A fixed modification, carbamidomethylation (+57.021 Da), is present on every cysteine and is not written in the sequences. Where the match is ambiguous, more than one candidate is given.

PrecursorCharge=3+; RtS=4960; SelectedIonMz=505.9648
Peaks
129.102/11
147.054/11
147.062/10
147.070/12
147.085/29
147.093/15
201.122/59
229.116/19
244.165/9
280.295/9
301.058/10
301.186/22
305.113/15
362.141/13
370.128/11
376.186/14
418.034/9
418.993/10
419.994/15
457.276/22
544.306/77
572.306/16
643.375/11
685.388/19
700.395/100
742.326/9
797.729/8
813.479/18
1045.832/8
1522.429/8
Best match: DLFLTLLGVSGVGPK
Conf.: 99%
Modified residues: none
Chemical formula: C71H118N16O20
Theoretical neutral mass: 1514.8708 Da
Precursor error: +1.1 ppm
Matched intensity: 66%
Cleavages seen: 9 of 14
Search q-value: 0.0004
Assignments: y2 244.165, y3 301.186, y5 457.276, y6 544.306, y7 643.375, y8 700.395, y9 813.479, b2 229.116, b3 376.186, y1-H2O 129.102, b5-H2O 572.306, b6-H2O 685.388, a2 201.122

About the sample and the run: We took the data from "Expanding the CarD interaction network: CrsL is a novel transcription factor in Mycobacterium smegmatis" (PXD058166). This one is from Mycolicibacterium smegmatis. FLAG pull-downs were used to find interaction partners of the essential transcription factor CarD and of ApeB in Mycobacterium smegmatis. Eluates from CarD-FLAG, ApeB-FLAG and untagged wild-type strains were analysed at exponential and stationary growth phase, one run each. Anti-FLAG M2 resin immunoprecipitation from lysates, elution with 3x FLAG peptide, tryptic digestion; nanoLC on Acclaim PepMap100 50 cm column coupled to Orbitrap Fusion Lumos, label-free. Sample conditions: material: cells; genotype: CarD-FLAG; treatment: anhydrotetracycline induction; dose: 1 ng/mL anhydrotetracycline; time: exponential phase (6 h); medium: Middlebrook 7H9 with 0.2% glycerol and 0.05% Tween 80; extract: anti-FLAG immunoprecipitation eluate. The proteins had been digested by trypsin. Fragmentation was carried out by HCD, with Orbitrap Fusion Lumos as the instrument.